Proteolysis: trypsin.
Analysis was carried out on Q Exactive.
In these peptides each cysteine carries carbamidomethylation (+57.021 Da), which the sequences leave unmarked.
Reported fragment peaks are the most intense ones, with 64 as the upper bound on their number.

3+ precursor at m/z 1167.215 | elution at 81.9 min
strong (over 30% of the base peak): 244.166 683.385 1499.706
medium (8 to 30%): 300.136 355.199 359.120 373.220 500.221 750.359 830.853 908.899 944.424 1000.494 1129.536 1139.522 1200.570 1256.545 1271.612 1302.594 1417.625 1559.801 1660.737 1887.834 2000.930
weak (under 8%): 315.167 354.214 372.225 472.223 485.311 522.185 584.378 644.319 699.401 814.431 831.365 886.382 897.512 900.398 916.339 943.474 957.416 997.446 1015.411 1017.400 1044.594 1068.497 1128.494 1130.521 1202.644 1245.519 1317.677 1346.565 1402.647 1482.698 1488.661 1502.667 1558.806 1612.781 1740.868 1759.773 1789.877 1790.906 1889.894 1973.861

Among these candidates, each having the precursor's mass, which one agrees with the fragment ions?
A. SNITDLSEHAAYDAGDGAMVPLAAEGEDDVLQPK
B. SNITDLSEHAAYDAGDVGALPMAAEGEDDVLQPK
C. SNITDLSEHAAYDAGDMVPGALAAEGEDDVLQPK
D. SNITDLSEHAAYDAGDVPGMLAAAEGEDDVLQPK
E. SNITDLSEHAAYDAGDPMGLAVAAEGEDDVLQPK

Answer: B (SNITDLSEHAAYDAGDVGALPMAAEGEDDVLQPK). b and y ions matched in the spectrum: 21 for A, 31 for B, 21 for C, 24 for D and 21 for E.

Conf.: confident, 99%
Identified fragments: y14 at 1499.706, y2 at 244.166, y9 at 1000.494, b20 at 2000.930, y14 2+ at 750.359, y12 at 1271.612, int(PMA) at 300.136, y10 at 1129.536, b11 at 1139.522, y11 at 1200.570, b19 at 1887.834, b16 at 1660.737, b16 2+ at 830.853, b12 at 1302.594, b13 at 1417.625, int(PMAAE) at 500.221, b18 2+ at 908.899, int(DAGD) at 359.120, y3-NH3 at 355.199, b19 2+ at 944.424, b17 at 1759.773, b3 at 315.167, y3 at 372.225, b10 at 1068.497, y5 at 584.378, y6 at 699.401, y15 at 1612.781, y13 at 1402.647, b14 at 1488.661, y7 at 814.431, y3-H2O at 354.214, b6 at 644.319, y14-NH3 at 1482.698, y17 at 1740.868, b9 at 997.446, y8 at 943.474, b18-NH3 2+ at 900.398, y4 at 485.311